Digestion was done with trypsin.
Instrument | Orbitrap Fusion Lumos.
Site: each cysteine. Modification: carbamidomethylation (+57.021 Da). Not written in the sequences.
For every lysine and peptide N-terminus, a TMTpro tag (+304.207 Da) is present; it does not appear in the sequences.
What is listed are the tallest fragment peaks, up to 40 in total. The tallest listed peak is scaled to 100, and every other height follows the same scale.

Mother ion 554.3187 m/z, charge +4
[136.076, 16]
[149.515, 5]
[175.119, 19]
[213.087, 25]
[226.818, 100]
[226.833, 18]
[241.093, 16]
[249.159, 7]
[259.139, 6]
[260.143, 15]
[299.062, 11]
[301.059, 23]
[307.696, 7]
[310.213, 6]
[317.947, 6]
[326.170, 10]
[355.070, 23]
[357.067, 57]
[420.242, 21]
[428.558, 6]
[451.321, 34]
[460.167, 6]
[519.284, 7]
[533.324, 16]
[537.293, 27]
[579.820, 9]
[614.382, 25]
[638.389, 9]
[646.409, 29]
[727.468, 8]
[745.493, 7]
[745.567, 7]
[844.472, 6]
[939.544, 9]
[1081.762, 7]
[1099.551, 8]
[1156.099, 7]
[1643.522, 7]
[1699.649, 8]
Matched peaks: 136.076 -> immonium Y; 307.696 -> y2²⁺; 326.170 -> internal PDI; 420.242 -> b1; 451.321 -> y1; 533.324 -> b2; 614.382 -> y2; 646.409 -> b3; 727.468 -> y3; 939.544 -> y5
Sequence: DILTGSIDGVPDIYK
Probability correct: 99%
Could also be: -
Mods: only the fixed ones | Chemical formula: C88[13C]14H166N18[15N]4O31 | Calculated mass: 2213.2440 Da | Mass error: +0.7 ppm | Cleavages seen: 7 of 14 | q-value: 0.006 | Observed mass: 2213.246 Da